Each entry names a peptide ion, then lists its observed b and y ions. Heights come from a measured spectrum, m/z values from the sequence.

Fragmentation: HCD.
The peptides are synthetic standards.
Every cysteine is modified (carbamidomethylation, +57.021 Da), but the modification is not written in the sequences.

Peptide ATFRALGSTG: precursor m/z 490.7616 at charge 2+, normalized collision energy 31
BEGIN PEAKS
173.092 <290> <b2>
177.087 <929> <y2>
264.119 <70> <y3>
321.140 <30> <y4>
359.206 <40> <b7++>
434.225 <40> <y5>
476.262 <160> <b4>
547.299 <170> <b5>
660.383 <699> <b6>
717.404 <909> <b7>
804.436 <999> <b8>
808.431 <470> <y8>
905.484 <50> <b9>
909.479 <60> <y9>
END PEAKS

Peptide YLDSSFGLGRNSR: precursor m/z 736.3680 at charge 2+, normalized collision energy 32
BEGIN PEAKS
175.119 <80> <y1>
262.151 <20> <y2>
277.155 <70> <b2>
376.194 <40> <y3>
380.215 <20> <y7++>
392.182 <60> <b3>
453.749 <40> <y8++>
479.214 <10> <b4>
497.265 <40> <y9++>
540.781 <999> <y10++>
589.316 <30> <y5>
598.294 <70> <y11++>
654.836 <40> <y12++>
759.422 <30> <y7>
906.490 <10> <y8>
993.522 <10> <y9>
1080.554 <20> <y10>
1096.542 <20> <b10>
1195.581 <20> <y11>
1210.585 <10> <b11>
1297.617 <30> <b12>
END PEAKS

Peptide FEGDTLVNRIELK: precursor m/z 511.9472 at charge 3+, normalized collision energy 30
BEGIN PEAKS
147.113 <160> <y1>
260.197 <210> <y2>
277.118 <190> <b2>
334.140 <20> <b3>
389.239 <20> <y3>
436.272 <30> <y7++>
492.814 <40> <y8++>
502.324 <20> <y4>
543.338 <230> <y9++>
600.851 <60> <y10++>
629.362 <999> <y11++>
693.883 <440> <y12++>
772.468 <70> <y6>
871.536 <100> <y7>
984.620 <30> <y8>
1085.668 <10> <y9>
END PEAKS

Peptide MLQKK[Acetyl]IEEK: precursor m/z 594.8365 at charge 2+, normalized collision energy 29
BEGIN PEAKS
147.113 <380> <y1>
245.132 <480> <b2>
276.155 <609> <y2>
373.190 <260> <b3>
392.741 <20> <b6++>
405.198 <230> <y3>
408.745 <30> <y6++>
472.774 <549> <y7++>
501.285 <60> <b4>
518.282 <280> <y4>
521.784 <20> <b8++>
529.316 <909> <y8++>
671.391 <240> <b5>
688.388 <679> <y5>
784.475 <220> <b6>
816.483 <989> <y6>
913.518 <380> <b7>
944.541 <999> <y7>
1042.560 <190> <b8>
1057.625 <190> <y8>
END PEAKS

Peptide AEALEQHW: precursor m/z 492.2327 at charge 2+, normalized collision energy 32
BEGIN PEAKS
201.087 <999> <b2>
205.097 <90> <y1>
272.124 <320> <b3>
342.156 <689> <y2>
356.674 <40> <y5++>
470.215 <120> <y3>
599.257 <320> <y4>
712.341 <280> <y5>
783.378 <689> <y6>
912.421 <40> <y7>
END PEAKS

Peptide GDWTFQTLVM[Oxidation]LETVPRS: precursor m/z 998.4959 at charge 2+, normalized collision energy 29
BEGIN PEAKS
359.135 <80> <b3>
359.204 <999> <y3>
458.272 <180> <y4>
460.183 <160> <b4>
559.320 <240> <y5>
607.251 <60> <b5>
688.362 <180> <y6>
735.310 <50> <b6>
801.446 <140> <y7>
836.357 <50> <b7>
948.482 <310> <y8>
1047.550 <330> <y9>
1160.634 <190> <y10>
1195.545 <20> <b10>
1261.682 <300> <y11>
1308.629 <20> <b11>
1389.741 <170> <y12>
1437.672 <20> <b12>
1536.809 <90> <y13>
1637.857 <20> <y14>
END PEAKS

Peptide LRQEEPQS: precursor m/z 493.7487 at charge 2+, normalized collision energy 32
BEGIN PEAKS
106.050 <30> <y1>
234.108 <20> <y2>
270.192 <40> <b2>
328.672 <50> <b5++>
331.161 <130> <y3>
377.198 <70> <b6++>
398.251 <30> <b3>
441.227 <30> <b7++>
527.294 <190> <b4>
656.336 <999> <b5>
753.389 <70> <b6>
881.448 <60> <b7>
END PEAKS

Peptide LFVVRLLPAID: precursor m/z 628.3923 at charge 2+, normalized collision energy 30
BEGIN PEAKS
134.045 <50> <y1>
247.129 <330> <y2>
261.160 <200> <b2>
318.166 <30> <y3>
360.228 <30> <b3>
364.745 <30> <b6++>
415.219 <559> <y4>
421.287 <50> <b7++>
448.782 <90> <y8++>
469.813 <110> <b8++>
505.331 <90> <b9++>
528.303 <20> <y5>
615.398 <60> <b5>
728.482 <130> <b6>
797.488 <40> <y7>
841.566 <919> <b7>
896.556 <140> <y8>
995.625 <240> <y9>
1009.656 <999> <b9>
1122.740 <40> <b10>
1142.693 <20> <y10>
END PEAKS